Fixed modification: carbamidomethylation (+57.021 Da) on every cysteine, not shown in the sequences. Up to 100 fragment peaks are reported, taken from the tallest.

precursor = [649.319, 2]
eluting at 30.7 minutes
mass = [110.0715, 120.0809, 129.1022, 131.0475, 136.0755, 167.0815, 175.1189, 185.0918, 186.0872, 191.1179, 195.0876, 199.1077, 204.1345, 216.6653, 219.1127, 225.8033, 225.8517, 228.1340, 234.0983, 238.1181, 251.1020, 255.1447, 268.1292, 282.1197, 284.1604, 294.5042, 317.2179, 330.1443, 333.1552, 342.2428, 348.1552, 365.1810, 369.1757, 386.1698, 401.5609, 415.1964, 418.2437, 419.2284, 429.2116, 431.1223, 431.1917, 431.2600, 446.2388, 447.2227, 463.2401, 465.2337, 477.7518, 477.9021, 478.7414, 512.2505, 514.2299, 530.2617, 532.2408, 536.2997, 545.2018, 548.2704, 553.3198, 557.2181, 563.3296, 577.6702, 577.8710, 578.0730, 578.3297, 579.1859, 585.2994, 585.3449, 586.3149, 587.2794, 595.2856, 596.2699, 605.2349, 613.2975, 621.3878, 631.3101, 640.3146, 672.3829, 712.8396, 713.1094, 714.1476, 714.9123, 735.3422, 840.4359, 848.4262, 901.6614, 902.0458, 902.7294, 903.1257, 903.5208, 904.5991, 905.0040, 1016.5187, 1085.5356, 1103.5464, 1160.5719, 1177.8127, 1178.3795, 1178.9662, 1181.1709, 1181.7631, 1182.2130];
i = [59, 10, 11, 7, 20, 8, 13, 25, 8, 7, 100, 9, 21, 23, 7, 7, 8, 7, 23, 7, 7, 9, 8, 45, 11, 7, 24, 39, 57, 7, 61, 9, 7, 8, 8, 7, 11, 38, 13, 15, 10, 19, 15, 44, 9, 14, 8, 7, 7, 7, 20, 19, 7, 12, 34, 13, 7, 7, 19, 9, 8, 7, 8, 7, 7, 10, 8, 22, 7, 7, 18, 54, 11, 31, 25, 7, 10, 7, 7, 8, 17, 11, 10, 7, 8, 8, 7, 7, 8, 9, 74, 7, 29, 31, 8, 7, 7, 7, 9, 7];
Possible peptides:
#1 HGSPALSGMSTPR (confidence 99%)
Monoisotopic mass: 1296.6245 Da
Explained intensity: 26%
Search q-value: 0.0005
Source protein: Nonsense-mediated decay protein Upf3 (A0A0F7SV13)
Taxon: Phaffia rhodozyma
Neutral mass: 1296.623 Da
Order not fixed by the main ion series: P4-A5, S7-P12
Annotation: 110.0715 [immonium H], 175.1189 [y_1], 195.0876 [b_2], 255.1447 [y_2-NH3], 282.1197 [b_3], 640.3146 [prec-H2O++], 735.3422 [y_7], 848.4262 [y_8], 1016.5187 [y_10], 1085.5356 [y_11-H2O], 1103.5464 [y_11], 1160.5719 [y_12]

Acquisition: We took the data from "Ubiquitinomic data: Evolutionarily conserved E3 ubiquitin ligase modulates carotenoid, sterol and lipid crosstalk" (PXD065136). This sample is of Phaffia rhodozyma origin. The peptides come from proteins digested with trypsin. Run on Q Exactive HF-X, fragmented with HCD.